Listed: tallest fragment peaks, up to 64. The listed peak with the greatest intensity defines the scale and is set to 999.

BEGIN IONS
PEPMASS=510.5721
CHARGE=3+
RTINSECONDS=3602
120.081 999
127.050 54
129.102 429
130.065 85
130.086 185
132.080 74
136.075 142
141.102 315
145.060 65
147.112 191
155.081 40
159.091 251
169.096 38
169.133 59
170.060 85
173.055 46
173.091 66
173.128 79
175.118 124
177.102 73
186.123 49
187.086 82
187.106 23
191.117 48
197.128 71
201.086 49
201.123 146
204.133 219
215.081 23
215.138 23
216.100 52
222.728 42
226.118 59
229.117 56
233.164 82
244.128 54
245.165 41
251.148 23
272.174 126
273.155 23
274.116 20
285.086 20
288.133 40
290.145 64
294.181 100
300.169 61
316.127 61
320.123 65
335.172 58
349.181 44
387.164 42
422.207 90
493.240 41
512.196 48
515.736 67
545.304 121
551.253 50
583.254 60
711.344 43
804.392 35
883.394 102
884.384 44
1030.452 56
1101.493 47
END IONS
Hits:
#1 LWEAFGDKC[Carbamidomethyl]EFK (confident, 98%)
Monoisotopic mass: 1528.7021 Da | Error: -4.9 ppm | Explained intensity: 47% | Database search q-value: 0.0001 | Precursor neutral mass: 1528.694 Da | Residues whose order the peaks leave open: L1-W2, G6-D7, C9-E10
Annotated peaks:
- 120.081: imm. F
- 129.102: y1-H2O
- 130.086: y1-NH3
- 147.112: y1
- 159.091: imm. W
- 272.174: a2
- 294.181: y2
- 300.169: b2
- 320.123: internal FGD
- 387.164: internal WEA
- 515.736: y8²⁺
- 551.253: y9²⁺
- 583.254: y4
- 711.344: y5
- 883.394: y7
- 1030.452: y8
- 1101.493: y9

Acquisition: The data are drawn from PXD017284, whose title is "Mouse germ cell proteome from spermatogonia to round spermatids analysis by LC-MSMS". The sample analysed here came from Mus musculus. The sample: material: male germ cells; fraction: fraction 2. Proteolysis: trypsin. Instrument and fragmentation method: Q Exactive HF, HCD.